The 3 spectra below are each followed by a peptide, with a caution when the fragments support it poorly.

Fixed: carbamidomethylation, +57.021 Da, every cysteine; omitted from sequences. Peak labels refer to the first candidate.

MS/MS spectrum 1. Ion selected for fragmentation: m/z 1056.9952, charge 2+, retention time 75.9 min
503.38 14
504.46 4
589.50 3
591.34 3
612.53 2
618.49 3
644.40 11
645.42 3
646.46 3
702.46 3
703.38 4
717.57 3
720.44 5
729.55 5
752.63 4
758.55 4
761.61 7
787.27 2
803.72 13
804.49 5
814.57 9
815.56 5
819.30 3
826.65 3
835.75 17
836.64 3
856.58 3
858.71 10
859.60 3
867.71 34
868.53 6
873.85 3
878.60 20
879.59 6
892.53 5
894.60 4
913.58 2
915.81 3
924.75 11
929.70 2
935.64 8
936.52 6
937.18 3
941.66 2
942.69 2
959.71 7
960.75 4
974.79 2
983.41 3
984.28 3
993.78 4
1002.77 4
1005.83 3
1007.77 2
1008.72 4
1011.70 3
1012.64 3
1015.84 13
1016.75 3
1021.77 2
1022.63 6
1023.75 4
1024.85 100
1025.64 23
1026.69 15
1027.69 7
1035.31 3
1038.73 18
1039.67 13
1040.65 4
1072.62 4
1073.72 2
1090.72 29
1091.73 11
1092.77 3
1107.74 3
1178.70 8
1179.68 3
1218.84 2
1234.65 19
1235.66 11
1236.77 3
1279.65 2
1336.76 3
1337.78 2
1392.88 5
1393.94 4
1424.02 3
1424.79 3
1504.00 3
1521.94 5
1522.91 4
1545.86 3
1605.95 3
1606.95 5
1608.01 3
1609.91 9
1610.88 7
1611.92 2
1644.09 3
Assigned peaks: 646.46 -> y(5), 717.57 -> y(6), 935.64 -> b(9) or y(8), 1090.72 -> y(10)-17, 1091.73 -> y(10)-17 M+1, 1107.74 -> y(10), 1279.65 -> y(12), 1336.76 -> y(13), 1337.78 -> y(13) M+1
Rank 1: LKVEGYSGTAGDSMAYHNGR - 90%

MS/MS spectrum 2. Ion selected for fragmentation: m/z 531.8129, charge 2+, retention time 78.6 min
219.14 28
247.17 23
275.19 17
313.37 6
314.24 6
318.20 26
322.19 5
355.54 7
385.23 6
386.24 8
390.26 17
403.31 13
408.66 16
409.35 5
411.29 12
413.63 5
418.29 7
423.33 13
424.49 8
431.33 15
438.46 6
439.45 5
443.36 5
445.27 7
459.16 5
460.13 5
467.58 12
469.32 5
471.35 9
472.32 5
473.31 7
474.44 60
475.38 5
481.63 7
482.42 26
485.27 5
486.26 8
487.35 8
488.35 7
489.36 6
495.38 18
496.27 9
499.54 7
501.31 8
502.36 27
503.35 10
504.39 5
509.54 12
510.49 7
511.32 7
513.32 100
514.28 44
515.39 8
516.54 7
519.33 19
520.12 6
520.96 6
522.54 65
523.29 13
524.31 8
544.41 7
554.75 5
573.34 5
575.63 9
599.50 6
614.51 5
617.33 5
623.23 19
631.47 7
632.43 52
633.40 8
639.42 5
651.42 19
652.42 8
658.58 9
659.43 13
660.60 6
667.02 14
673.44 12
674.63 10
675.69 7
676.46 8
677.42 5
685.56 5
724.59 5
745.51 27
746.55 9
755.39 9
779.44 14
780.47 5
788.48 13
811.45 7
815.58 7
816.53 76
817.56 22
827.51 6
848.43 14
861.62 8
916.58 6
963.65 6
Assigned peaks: 219.14 -> b(2), 275.19 -> y(2), 318.20 -> b(3), 386.24 -> y(3)-18, 403.31 -> a(4), 431.33 -> b(4), 522.54 -> p-18(2+), 631.47 -> a(6), 632.43 -> y(5), 633.40 -> y(5) M+1, 659.43 -> b(6), 660.60 -> b(6) M+1, 745.51 -> y(6), 746.55 -> y(6) M+1, 788.48 -> b(7), 827.51 -> y(7)-17, 916.58 -> b(8)
Rank 1: FAVLDLEKK - 90% or FAVLLDEKK - 5%

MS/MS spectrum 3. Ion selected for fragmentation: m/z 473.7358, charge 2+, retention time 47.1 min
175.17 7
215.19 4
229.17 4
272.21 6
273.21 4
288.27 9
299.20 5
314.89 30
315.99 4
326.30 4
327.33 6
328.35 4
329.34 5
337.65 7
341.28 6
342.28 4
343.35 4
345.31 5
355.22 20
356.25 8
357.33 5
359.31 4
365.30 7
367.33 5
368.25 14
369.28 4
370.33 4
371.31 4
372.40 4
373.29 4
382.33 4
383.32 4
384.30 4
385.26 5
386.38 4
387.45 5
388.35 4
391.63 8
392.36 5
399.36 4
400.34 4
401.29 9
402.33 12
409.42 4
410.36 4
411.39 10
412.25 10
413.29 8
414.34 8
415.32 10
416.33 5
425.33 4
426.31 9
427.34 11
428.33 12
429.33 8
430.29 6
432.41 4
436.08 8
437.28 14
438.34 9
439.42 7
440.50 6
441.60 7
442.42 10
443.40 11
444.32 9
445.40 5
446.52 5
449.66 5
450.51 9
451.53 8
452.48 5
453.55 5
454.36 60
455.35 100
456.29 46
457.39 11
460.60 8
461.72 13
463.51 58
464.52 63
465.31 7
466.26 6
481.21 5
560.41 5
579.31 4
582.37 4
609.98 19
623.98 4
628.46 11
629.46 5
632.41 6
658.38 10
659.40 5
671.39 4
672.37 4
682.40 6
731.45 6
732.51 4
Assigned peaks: 215.19 -> b(2), 426.31 -> y(4)-17, 443.40 -> y(4), 464.52 -> p-18(2+), 632.41 -> b(5)
Rank 1: TLCEQAPK - 40% or none of these - 60%

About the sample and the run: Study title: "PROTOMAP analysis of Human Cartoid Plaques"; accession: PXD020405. Sample from Homo sapiens. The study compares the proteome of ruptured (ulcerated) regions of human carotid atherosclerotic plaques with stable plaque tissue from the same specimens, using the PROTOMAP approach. Sample conditions: material: carotid atherosclerotic plaque tissue; clinical group: carotid atherosclerosis; method: SDS-PAGE in-gel tryptic digest, label-free LC-MS/MS; fraction: gel band 2. Peptides were generated by digestion with trypsin. Fragmentation method: CID. Fragment tolerance: 0.5 m/z.